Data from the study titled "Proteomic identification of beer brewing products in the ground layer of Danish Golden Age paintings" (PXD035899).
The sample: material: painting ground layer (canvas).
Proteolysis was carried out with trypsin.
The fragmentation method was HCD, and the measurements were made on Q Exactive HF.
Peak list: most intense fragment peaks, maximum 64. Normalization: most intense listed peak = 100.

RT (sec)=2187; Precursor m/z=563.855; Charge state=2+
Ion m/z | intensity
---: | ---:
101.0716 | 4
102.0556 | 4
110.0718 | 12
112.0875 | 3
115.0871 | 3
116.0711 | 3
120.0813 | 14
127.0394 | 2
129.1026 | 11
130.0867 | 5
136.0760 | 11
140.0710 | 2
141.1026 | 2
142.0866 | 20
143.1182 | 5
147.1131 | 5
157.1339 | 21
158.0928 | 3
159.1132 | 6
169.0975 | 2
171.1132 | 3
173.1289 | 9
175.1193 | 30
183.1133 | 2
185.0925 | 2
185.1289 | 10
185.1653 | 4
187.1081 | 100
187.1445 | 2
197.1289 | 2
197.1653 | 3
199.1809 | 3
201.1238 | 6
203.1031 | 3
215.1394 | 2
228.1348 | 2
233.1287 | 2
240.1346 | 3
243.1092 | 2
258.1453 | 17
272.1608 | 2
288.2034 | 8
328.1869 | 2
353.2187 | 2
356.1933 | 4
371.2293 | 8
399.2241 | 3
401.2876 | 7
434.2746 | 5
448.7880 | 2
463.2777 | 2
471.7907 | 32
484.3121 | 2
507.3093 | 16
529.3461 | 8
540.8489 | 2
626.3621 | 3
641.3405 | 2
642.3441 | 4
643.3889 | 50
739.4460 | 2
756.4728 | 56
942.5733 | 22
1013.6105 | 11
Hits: {"LAK(+58.01)LNQLLR": "moderate, 75%"}
Neutral mass: 1125.695 Da
Annotation:
- imm(Q), 101.0716
- imm(R-NH3), 112.0875
- a2, 157.1339
- y1-NH3, 158.0928
- y1, 175.1193
- b2, 185.1289
- int(LN), 228.1348
- int(NQ), 243.1092
- int(AK(+58.01)), 258.1453
- y2, 288.2034
- b3-H2O, 353.2187
- int(LNQ), 356.1933
- b3, 371.2293
- y3, 401.2876
- y7-NH3++, 463.2777
- y7++, 471.7907
- b4, 484.3121
- y8++, 507.3093
- y4, 529.3461
- y5-NH3, 626.3621
- y5, 643.3889
- y6-NH3, 739.4460
- y6, 756.4728
- y7, 942.5733
- y8, 1013.6105